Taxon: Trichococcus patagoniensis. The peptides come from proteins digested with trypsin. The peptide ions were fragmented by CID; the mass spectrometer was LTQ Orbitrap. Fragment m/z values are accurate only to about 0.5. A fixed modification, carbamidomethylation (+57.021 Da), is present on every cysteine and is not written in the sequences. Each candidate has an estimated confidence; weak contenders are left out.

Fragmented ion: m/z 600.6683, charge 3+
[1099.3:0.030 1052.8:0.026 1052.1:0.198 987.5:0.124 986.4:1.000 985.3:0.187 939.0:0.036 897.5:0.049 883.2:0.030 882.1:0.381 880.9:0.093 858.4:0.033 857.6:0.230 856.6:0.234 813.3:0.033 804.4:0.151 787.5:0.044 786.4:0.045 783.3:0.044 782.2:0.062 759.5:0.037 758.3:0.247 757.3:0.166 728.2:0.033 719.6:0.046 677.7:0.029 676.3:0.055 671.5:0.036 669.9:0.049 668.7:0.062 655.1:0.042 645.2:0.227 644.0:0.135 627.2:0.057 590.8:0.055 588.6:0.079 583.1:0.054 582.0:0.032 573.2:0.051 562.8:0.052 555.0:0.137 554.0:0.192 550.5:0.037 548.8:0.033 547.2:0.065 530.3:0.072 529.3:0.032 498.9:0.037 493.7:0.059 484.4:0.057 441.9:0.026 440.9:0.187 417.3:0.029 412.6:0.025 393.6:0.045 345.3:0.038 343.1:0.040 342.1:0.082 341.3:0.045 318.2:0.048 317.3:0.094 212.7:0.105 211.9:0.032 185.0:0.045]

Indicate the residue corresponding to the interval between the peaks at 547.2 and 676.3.
Here the gap is 129.1, a match for glutamate (E) with its residue mass of 129.0.

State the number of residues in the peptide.
It has 16 residues.

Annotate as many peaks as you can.
345.3: y3+ +GLR, 547.2: y5+ +TT, 676.3: y6+ +E, 804.4: y7+ +Q, 897.5: b8+, 498.9: b9++ +V, 562.8: b10++ +Q, 757.3: b14++, 529.3: y5-H2O+, 530.3: y5-NH3+, 786.4: y7-H2O+, 554.0: b10-H2O++

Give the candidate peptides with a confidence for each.
GKNELLELVQETTGLR
Confidence in the match: high
Other candidates: none

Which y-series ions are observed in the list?
y3, y5, y6 and y7.

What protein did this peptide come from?
UTP--glucose-1-phosphate uridylyltransferase (C8U37_106133, A0A2T5IMF1), residues 82 to 97.

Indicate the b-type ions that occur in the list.
b8, b9, b10 and b14.